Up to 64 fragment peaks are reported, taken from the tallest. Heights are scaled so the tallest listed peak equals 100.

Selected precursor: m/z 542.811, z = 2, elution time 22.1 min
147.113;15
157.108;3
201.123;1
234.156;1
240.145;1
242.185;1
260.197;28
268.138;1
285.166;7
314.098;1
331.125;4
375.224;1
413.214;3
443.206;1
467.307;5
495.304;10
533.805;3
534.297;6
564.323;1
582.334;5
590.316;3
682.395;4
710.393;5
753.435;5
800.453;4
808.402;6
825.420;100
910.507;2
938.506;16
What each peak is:
mz,ion
147.113,y1
201.123,int(IS)
242.185,y2-H2O
260.197,y2
268.138,b2-NH3
285.166,b2
331.125,int(SQD)
375.224,y3
413.214,b7 2+
467.307,a4
495.304,b4
533.805,prec-H2O 2+
534.297,prec-NH3 2+
564.323,b5-H2O
582.334,b5
590.316,y5
682.395,a6
710.393,b6
800.453,y7
808.402,b7-NH3
825.420,b7
910.507,y8-H2O
938.506,b8
Rank 1: RQPISQDLK, probability 0.99
PTMs: none
Calculated monoisotopic mass: 1083.6037 Da
Intensity explained: 95%
Bonds covered: 6 of 8
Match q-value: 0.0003
Observed mass: 1083.607 Da
Order not shown by the fragments: R1-Q2, P3-I4

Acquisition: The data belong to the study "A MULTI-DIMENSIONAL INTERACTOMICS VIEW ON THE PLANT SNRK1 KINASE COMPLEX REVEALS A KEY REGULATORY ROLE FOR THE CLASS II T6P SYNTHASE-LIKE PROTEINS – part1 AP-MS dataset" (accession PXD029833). Taxonomy: Arabidopsis thaliana. The digest was prepared with trypsin.